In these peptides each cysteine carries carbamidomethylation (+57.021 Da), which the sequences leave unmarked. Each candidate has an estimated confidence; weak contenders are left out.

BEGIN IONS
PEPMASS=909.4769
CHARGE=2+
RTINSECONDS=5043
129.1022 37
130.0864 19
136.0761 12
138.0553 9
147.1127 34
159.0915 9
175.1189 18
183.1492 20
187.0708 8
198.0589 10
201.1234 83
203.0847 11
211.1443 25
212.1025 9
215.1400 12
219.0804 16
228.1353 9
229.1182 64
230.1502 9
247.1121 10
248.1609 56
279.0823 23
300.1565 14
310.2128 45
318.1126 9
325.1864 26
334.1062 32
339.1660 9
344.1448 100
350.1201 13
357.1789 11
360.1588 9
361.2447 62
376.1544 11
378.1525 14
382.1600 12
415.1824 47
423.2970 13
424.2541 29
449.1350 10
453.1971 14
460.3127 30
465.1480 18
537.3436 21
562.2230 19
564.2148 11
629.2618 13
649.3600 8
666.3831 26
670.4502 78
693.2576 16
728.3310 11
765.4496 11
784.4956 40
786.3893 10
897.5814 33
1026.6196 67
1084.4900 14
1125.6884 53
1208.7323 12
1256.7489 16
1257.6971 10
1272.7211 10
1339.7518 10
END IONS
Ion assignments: 129.1022: y1-H2O+ | 130.0864: y1-NH3+ | 147.1127: y1+ | 183.1492: internal-PL-CO | 187.0708: internal-DA | 201.1234: a2+ | 211.1443: internal-PL | 212.1025: internal-NP | 215.1400: internal-IT | 219.0804: internal-AM[Oxidation] | 228.1353: internal-IN | 229.1182: b2+ | 230.1502: y2-H2O+ | 248.1609: y2+ | 279.0823: internal-M[Oxidation]M | 300.1565: internal-LDA | 310.2128: internal-PLV | 325.1864: internal-INP | 334.1062: internal-DAM[Oxidation] | 339.1660: internal-EIN-H2O | 344.1448: b3+ | 350.1201: internal-AM[Oxidation]M | 357.1789: internal-EIN | 360.1588: internal-MVE | 361.2447: y3+ | 378.1525: internal-M[Oxidation]MV | 415.1824: b4+ | 423.2970: internal-PLVI | 424.2541: internal-NPLV | 460.3127: y4+ | 465.1480: internal-DAM[Oxidation]M | 562.2230: b5+ | 629.2618: b6-CH4SO+ | 670.4502: y6+ | 693.2576: b6+ | 728.3310: b7-CH4SO+ | 784.4956: y7+ | 897.5814: y8+ | 1026.6196: y9+ | 1125.6884: y10+
Top candidate: DLDAM[Oxidation]MVEINPLVITK - 70% or DLDAMM[Oxidation]VEINPLVITK - 30%
Localization is not certain.
Neutral mass: 1816.939 Da

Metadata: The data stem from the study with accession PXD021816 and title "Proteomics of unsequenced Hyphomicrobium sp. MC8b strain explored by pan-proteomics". The origin of the sample is Hyphomicrobium sp. MC8b. Recorded for this sample: strain: MC8b; material: cells; medium: mineral minimal medium; time: exponential phase; genome: PRJEB40967. The digest was prepared with trypsin. Spectra were acquired on Q Exactive HF.